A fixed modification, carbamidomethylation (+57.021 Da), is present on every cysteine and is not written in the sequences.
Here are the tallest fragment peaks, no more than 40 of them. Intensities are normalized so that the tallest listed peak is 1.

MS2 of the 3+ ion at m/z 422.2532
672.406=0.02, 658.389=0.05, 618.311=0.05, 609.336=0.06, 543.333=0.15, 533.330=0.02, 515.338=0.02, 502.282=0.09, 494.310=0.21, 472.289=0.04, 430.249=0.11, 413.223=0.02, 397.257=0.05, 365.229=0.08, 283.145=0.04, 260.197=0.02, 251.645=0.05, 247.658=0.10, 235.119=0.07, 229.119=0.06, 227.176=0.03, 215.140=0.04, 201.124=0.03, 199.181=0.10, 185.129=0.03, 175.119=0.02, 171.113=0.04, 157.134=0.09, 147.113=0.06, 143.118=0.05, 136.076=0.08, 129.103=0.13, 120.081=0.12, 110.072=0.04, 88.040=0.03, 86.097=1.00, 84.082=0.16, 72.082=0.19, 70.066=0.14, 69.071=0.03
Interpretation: KMVAIIDPHIK, probability 99%
PTMs: none
Molecular formula: C58H101N15O14S
Theoretical neutral mass: 1263.7373 Da
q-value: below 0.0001
Source protein: Glucosidase II subunit alpha (CNAG_04033, J9VH90)
Residues whose order the peaks leave open: K1-A4
Annotation: y1 147.113 | y2 260.197 | y3 397.257 | y4 494.310 | y4^2 247.658 | y5 609.336 | b4 430.249 | b5 543.333 | y1-18 129.103 | b4-17 413.223 | a5 515.338 | internal-VA-28 143.118 | internal-AI-28 157.134 | internal-VA 171.113 | internal-AI 185.129 | internal-II-28 199.181 | internal-ID-28 201.124 | internal-II 227.176 | internal-ID 229.119 | internal-PH 235.119 | imm P 70.066 | imm V 72.082 | imm K-17 84.082 | imm L/I 86.097 | imm D 88.040 | imm H 110.072

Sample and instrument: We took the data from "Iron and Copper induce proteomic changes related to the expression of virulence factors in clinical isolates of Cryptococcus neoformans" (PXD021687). Sample origin: Cryptococcus neoformans VNI. Conditions of this sample: strain: clinical isolate 2807 (VNI); material: cytoplasmic protein extract of yeast cells; medium: minimal medium. The proteins had been digested by trypsin. MS/MS acquired on Q Exactive HF.